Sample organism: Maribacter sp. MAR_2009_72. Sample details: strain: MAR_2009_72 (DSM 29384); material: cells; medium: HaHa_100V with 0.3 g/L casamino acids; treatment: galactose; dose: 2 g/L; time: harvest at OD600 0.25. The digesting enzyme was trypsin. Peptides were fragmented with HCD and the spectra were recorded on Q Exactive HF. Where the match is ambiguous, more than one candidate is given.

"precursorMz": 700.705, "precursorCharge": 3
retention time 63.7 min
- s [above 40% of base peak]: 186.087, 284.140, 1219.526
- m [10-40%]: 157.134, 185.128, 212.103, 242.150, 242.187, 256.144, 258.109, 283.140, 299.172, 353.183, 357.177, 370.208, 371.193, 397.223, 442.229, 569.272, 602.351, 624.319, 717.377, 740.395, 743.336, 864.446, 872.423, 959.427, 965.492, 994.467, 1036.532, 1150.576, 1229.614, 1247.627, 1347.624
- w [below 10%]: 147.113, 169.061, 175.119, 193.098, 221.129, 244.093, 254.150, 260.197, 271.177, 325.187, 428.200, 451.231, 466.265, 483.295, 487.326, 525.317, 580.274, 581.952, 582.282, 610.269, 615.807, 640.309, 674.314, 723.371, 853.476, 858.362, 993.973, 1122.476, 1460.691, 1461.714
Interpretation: ANIAIQELPNATFDDQVLK - 0.99
PTMs: none; Chemical formula: C93H150N24O31; Calculated monoisotopic mass: 2099.0899 Da; Explained intensity: 44%; Bonds covered: 15 of 18; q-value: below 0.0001; Precursor neutral mass: 2099.093 Da; Order not fixed by the main ion series: A1-N2, Q6-E7, Q16-V17
Matched peaks: 147.113 = y(1) +K; 260.197 = y(2) +L; 487.326 = y(4) +QV; 602.351 = y(5) +D; 717.377 = y(6) +D; 864.446 = y(7) +F; 965.492 = y(8) +T; 1036.532 = y(9) +A; 1150.576 = y(10) +N; 1247.627 = y(11) +P; 624.319 = y(11)^2+; 186.087 = b(2) +AN; 299.172 = b(3) +I; 370.208 = b(4) +A; 483.295 = b(5) +I; 740.395 = b(7) +QE; 853.476 = b(8) +L; 242.187 = y(2)-H2O; 1229.614 = y(11)-H2O; 615.807 = y(11)-NH3^2+; 169.061 = b(2)-NH3; 353.183 = b(4)-NH3; 466.265 = b(5)-NH3; 723.371 = b(7)-NH3; 271.177 = a(3); 283.140 = internal PNA; 325.187 = internal LPN; 371.193 = internal IQE; 442.229 = internal AIQE
Likely co-fragmented peptide: LAGDPWLKPYTDYEFER/3 at m/z 700.67, with 175.119 = y(1); 185.128 = b(2); 242.150 = b(3); 357.177 = b(4); 451.231 = y(3); 580.274 = y(4); 640.309 = b(6); 743.336 = y(5); 858.362 = y(6); 1122.476 = y(8); 1219.526 = y(9); 1347.624 = y(10)